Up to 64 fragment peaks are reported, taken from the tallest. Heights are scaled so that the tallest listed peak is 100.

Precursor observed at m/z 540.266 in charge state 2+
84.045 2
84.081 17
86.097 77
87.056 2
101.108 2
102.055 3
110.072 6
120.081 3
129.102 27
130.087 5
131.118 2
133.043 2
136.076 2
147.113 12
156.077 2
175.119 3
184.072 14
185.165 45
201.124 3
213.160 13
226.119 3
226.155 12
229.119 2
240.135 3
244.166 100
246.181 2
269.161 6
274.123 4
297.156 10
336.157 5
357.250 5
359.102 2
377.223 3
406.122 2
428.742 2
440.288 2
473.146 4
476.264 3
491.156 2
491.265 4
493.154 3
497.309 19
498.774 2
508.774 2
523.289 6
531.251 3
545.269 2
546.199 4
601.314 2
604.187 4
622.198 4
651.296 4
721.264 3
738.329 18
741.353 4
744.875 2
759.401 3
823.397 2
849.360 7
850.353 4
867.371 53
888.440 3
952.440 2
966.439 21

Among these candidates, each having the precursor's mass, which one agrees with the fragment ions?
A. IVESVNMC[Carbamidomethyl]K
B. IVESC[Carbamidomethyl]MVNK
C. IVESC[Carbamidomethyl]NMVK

It's C: IVESC[Carbamidomethyl]NMVK.

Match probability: 99%
Annotation: 84.045 immonium E-18, 84.081 immonium K-17, 86.097 immonium L/I, 87.056 immonium N, 101.108 immonium K, 102.055 immonium E, 129.102 y1-18, 130.087 y1-17, 133.043 immonium C(cam), 147.113 y1, 185.165 a2, 201.124 internal-VE-28, 213.160 b2, 229.119 internal-VE, 246.181 y2, 377.223 y3, 406.122 internal-C[Carbamidomethyl]NM, 491.156 internal-ESC[Carbamidomethyl]N, 491.265 y4, 493.154 internal-SC[Carbamidomethyl]NM, 651.296 y5, 738.329 y6, 849.360 y7-18, 850.353 y7-17, 867.371 y7, 966.439 y8